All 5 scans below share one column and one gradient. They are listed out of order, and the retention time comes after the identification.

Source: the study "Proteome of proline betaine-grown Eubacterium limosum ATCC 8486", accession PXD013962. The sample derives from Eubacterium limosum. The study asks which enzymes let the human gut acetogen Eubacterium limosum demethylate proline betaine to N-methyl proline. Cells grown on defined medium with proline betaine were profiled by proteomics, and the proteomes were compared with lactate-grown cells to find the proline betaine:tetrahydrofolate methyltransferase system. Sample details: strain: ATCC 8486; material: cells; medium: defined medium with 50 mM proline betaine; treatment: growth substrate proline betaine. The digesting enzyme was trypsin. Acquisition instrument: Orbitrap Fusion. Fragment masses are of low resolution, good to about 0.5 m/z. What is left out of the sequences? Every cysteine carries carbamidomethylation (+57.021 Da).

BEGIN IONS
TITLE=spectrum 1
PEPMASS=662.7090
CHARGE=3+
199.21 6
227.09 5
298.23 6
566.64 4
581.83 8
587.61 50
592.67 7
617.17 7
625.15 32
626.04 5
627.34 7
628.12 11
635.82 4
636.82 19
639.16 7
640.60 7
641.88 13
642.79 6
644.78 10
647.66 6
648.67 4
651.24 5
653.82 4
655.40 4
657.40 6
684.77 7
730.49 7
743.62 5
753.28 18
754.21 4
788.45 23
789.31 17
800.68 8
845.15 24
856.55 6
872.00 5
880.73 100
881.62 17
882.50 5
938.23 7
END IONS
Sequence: ILAIAHVHAQETAENLKK [firm]
Peak identities: 199.21 -> a2, 227.09 -> b2, 298.23 -> b3, 566.64 -> y10^2, 587.61 -> y16^3, 625.15 -> y17^3, 753.28 -> y13^2, 788.45 -> y14^2, 845.15 -> y15^2, 856.55 -> b16^2, 880.73 -> y16^2
Recorded at 21.5 min

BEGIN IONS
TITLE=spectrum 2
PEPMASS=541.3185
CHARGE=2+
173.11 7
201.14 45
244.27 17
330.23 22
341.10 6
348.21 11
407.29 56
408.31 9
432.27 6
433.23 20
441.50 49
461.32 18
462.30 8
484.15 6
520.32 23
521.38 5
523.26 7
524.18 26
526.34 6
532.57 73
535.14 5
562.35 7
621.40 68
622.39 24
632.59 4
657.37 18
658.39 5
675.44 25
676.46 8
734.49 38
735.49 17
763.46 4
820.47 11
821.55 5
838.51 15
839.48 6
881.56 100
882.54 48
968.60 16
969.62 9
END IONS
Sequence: LSFITLYPK [firm]
Peak identities: 173.11 -> a2, 201.14 -> b2, 244.27 -> y2, 330.23 -> b3-H2O, 348.21 -> b3, 407.29 -> y3, 408.31 -> y3 M+1, 432.27 -> y7-H2O^2, 441.50 -> y7^2, 461.32 -> b4, 462.30 -> b4 M+1, 520.32 -> y4, 521.38 -> y4 M+1, 532.57 -> parent-H2O^2, 562.35 -> b5, 621.40 -> y5, 622.39 -> y5 M+1, 657.37 -> b6-H2O, 658.39 -> b6-H2O M+1, 675.44 -> b6, 676.46 -> b6 M+1, 734.49 -> y6, 735.49 -> y6 M+1, 820.47 -> b7-H2O, 821.55 -> b7-H2O M+1, 838.51 -> b7, 839.48 -> b7 M+1, 881.56 -> y7, 882.54 -> y7 M+1, 968.60 -> y8, 969.62 -> y8 M+1
Recorded at 32.0 min

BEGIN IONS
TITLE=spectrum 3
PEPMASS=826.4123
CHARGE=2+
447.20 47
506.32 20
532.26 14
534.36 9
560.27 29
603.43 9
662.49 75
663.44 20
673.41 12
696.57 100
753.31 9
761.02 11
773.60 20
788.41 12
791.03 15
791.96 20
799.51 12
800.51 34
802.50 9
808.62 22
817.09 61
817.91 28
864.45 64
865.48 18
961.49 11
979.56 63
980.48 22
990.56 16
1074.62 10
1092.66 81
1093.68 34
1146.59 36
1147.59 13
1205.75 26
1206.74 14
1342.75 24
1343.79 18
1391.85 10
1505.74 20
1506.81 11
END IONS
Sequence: MEWIIDSDRPVYK [firm]
Peak identities: 447.20 -> b3, 506.32 -> y4, 532.26 -> a4, 560.27 -> b4, 603.43 -> y10^2, 662.49 -> y5, 663.44 -> y5 M+1, 673.41 -> b5, 696.57 -> y11^2, 761.02 -> y12^2, 788.41 -> b6, 817.09 -> parent-H2O^2, 864.45 -> y7, 865.48 -> y7 M+1, 961.49 -> y8-H2O, 979.56 -> y8, 980.48 -> y8 M+1, 990.56 -> b8, 1074.62 -> y9-H2O, 1092.66 -> y9, 1093.68 -> y9 M+1, 1146.59 -> b9, 1147.59 -> b9 M+1, 1205.75 -> y10, 1206.74 -> y10 M+1, 1342.75 -> b11, 1343.79 -> b11 M+1, 1391.85 -> y11, 1505.74 -> b12, 1506.81 -> b12 M+1
Recorded at 28.8 min

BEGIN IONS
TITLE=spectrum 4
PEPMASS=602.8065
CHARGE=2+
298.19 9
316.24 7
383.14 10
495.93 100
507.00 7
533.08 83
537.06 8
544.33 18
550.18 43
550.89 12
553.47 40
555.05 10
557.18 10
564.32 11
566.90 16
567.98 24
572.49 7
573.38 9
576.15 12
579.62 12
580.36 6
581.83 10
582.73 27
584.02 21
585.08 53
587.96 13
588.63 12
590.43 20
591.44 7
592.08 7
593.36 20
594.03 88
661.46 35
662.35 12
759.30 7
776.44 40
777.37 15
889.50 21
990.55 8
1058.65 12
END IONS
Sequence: VDTLDAGEKEK [firm]
Peak identities: 298.19 -> b3-H2O, 316.24 -> b3, 495.93 -> y9^2, 544.33 -> b5, 553.47 -> y10^2, 572.49 -> y5-H2O, 573.38 -> y5-NH3, 590.43 -> y5, 591.44 -> y5 M+1, 594.03 -> parent-H2O^2, 661.46 -> y6, 662.35 -> y6 M+1, 759.30 -> y7-NH3, 776.44 -> y7, 777.37 -> y7 M+1, 889.50 -> y8, 990.55 -> y9, 1058.65 -> b10
Recorded at 16.8 min

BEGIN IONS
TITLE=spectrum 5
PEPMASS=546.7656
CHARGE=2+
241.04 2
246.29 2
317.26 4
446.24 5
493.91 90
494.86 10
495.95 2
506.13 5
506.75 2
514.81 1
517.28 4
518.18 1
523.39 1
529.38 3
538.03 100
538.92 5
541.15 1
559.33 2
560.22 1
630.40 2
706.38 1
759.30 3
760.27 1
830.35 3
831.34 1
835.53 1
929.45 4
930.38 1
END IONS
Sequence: QEEM[Oxidation]LEAVK [firm]
Peak identities: 246.29 -> y2, 317.26 -> y3, 446.24 -> y4, 506.13 -> a4, 517.28 -> b4-NH3, 518.18 -> b4-NH3 M+1, 538.03 -> parent-H2O^2, 559.33 -> y5, 759.30 -> b6-NH3, 760.27 -> b6-NH3 M+1, 830.35 -> b7-NH3, 831.34 -> b7-NH3 M+1, 929.45 -> b8-NH3, 930.38 -> b8-NH3 M+1
Recorded at 19.5 min